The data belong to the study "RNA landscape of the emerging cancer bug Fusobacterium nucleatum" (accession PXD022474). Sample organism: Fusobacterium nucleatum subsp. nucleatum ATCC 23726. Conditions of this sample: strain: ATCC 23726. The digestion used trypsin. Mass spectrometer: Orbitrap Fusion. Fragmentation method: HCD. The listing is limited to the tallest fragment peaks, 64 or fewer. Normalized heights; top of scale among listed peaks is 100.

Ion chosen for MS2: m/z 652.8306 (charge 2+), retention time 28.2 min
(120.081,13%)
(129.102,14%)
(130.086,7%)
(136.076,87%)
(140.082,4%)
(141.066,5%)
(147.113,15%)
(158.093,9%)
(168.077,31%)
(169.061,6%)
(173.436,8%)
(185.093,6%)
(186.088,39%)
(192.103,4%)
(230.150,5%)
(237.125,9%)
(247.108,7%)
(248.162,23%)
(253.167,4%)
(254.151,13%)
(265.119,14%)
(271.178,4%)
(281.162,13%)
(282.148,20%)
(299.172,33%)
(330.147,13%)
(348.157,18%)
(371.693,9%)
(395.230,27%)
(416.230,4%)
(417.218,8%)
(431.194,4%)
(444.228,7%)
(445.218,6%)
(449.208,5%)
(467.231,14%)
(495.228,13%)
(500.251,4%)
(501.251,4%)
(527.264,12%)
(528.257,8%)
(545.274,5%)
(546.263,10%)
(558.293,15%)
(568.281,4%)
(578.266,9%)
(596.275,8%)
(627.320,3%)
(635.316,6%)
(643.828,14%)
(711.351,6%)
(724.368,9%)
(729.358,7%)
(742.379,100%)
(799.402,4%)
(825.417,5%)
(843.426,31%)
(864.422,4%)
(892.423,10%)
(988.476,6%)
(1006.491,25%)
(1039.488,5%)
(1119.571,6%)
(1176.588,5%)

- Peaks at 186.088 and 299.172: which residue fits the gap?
  The difference is 113.084, which corresponds to leucine or isoleucine (L/I), residue mass 113.084.

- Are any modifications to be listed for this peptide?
  None.

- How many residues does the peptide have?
  A total of 11 residues.

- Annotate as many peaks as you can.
  * 120.08 = F immonium
* 129.10 = y1-H2O
* 130.09 = y1-NH3
* 136.08 = Y immonium
* 147.11 = y1
* 158.09 = a2
* 168.08 = b2-H2O
* 169.06 = b2-NH3
* 185.09 = PS internal
* 186.09 = b2
* 230.15 = y2-H2O
* 237.13 = YT-CO internal
* 247.11 = YT-H2O internal
* 248.16 = y2
* 265.12 = YT internal
* 271.18 = a3
* 281.16 = b3-H2O
* 282.15 = b3-NH3
* 299.17 = b3
* 330.15 = PSY-H2O internal
* 348.16 = PSY internal
* 371.69 = y6++
* 395.23 = y3
* 444.23 = b4-H2O
* 495.23 = PSYF internal
* 545.27 = b5-H2O
* 546.26 = b5-NH3
* 558.29 = y4
* 596.28 = PSYFT internal
* 627.32 = y5-H2O
* 643.83 = prec-H2O++
* 724.37 = y6-H2O
* 729.36 = b7-H2O
* 742.38 = y6
* 825.42 = y7-H2O
* 843.43 = y7
* 892.42 = b8-H2O
* 988.48 = y8-H2O
* 1006.49 = y8
* 1039.49 = b9-H2O
* 1119.57 = y9
* 1176.59 = y10

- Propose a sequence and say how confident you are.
  QGIYTPSYFTK (near certain)

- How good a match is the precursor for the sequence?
  We calculate m/z 652.8297, so the error is +1.4 ppm.

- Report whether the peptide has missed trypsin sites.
  No, none.

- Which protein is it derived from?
  Glucose-1-phosphate adenylyltransferase (glgC, Q8RF63), residues 282 to 292.